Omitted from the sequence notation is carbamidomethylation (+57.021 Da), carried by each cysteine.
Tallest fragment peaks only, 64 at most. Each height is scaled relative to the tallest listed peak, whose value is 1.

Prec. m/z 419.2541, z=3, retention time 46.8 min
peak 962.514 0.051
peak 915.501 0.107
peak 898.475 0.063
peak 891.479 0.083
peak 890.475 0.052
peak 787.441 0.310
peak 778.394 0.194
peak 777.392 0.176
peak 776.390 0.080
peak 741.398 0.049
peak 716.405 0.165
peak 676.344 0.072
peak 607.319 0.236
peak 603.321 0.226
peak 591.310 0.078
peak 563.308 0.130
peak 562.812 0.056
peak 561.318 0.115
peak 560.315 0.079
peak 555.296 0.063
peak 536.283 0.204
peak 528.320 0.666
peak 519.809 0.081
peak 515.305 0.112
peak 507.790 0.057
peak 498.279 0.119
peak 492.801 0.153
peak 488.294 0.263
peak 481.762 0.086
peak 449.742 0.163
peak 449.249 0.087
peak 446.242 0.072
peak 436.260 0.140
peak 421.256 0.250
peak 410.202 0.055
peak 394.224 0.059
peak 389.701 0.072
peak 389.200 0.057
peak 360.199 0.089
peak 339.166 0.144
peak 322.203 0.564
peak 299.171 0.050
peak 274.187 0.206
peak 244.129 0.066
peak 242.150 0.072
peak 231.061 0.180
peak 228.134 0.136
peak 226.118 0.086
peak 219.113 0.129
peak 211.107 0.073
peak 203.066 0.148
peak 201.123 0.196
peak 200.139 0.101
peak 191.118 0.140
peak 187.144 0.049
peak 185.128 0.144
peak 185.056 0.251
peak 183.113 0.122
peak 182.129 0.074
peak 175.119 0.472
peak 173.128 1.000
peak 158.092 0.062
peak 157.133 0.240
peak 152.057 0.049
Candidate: SIALLDKPSRR [near certain, 99%]
Chemical formula: C54H98N18O16 | Calculated mass: 1254.7408 Da | Precursor mass error: -0.3 ppm | Intensity explained: 38% | Backbone bonds with an ion: 6 of 10 | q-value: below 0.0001 | Source protein: Hypoxanthine phosphoribosyltransferase (hpt, Q5LRM8) | Location: 127-137 | Observed mass: 1254.740 Da
Peak assignments: 173.13: a2 | 528.32: y9^2 | 322.20: y5^2 | 175.12: y1 | 201.12: b2 | 492.80: y8^2 | 436.26: y7^2 | 183.11: b2-H2O | 498.28: y4-NH3 | 515.31: y4 | 519.81: y9-NH3^2 | 158.09: y1-NH3 | 741.40: y6-NH3
Likely also present: IQVQALDKNAR [z=3] - 242.15: b2 | 360.20: y3 | 488.29: y4 | 603.32: y5 | 716.41: y6 | 787.44: y7 | 915.50: y8

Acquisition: Species in the dataset: Alteromonas macleodii and Ruegeria pomeroyi DSS-3. Enzymatic digestion was performed using trypsin. MS instrument: Orbitrap Fusion.